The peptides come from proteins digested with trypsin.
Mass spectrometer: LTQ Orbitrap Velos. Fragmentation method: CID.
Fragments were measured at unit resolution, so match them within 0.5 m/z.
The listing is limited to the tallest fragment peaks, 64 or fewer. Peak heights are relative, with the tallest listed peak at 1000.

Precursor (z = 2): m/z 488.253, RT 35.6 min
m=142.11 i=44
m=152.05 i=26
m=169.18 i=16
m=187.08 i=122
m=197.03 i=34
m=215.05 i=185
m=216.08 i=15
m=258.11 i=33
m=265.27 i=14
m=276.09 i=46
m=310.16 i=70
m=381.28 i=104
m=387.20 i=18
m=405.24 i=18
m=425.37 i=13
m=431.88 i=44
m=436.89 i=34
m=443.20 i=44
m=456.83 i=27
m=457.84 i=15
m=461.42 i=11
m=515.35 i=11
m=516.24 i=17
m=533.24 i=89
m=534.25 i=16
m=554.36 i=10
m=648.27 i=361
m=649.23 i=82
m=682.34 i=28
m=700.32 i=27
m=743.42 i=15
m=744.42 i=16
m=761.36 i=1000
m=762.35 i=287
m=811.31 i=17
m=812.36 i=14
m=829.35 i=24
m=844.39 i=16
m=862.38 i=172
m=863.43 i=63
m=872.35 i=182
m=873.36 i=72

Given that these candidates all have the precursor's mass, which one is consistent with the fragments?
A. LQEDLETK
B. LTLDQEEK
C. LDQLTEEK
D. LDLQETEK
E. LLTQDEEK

B
The counts of b and y ions that match are 3 for A, 12 for B, 7 for C, 5 for D and 7 for E.

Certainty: 99%
Fragment annotation: 276.09 (y2), 533.24 (y4), 648.27 (y5), 761.36 (y6), 381.28 (y6^2), 862.38 (y7), 431.88 (y7^2), 215.05 (b2), 443.20 (b4), 700.32 (b6), 829.35 (b7), 197.03 (b2-H2O), 310.16 (b3-H2O), 682.34 (b6-H2O), 187.08 (a2), 534.25 (y4 13C), 649.23 (y5 13C), 762.35 (y6 13C), 863.43 (y7 13C)